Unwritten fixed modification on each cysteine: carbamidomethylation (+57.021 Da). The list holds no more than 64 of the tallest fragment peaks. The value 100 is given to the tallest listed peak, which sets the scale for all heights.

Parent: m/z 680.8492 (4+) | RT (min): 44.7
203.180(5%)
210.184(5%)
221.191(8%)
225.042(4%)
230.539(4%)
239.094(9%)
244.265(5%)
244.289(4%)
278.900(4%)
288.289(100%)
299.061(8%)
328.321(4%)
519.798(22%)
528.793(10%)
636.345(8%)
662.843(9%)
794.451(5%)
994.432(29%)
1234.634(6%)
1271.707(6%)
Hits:
1. QERPLAVYVVDMVLLPEEMFGER (prob. 0.60)
Precursor neutral mass: 2719.368 Da
Peak assignments:
994.432,y8
794.451,b7
528.793,b9²⁺
519.798,b9-H2O²⁺

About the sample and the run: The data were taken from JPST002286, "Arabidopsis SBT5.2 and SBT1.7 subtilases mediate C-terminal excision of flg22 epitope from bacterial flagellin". The study sought Arabidopsis apoplastic proteases that cleave bacterial flagellin at the C-terminus of the flg22 epitope. Proteins secreted into submerged culture medium were separated by native two-dimensional electrophoresis, active gel pieces were found with a fluorescence-quenching substrate and identified by in-gel digestion proteomics. Flagellin digests made with medium from wild-type and subtilase mutant plants were compared, and the leaf apoplast proteome was compared with the submerged culture medium proteome. The sample: organism: Arabidopsis thaliana; strain: Columbia; material: native 2D gel piece of submerged culture medium; genotype: wild type; medium: B5 liquid medium with 1% sucrose; extract: in-gel Lys-C/trypsin digest. Proteins were proteolysed with trypsin. Data were collected with HCD fragmentation on Q Exactive.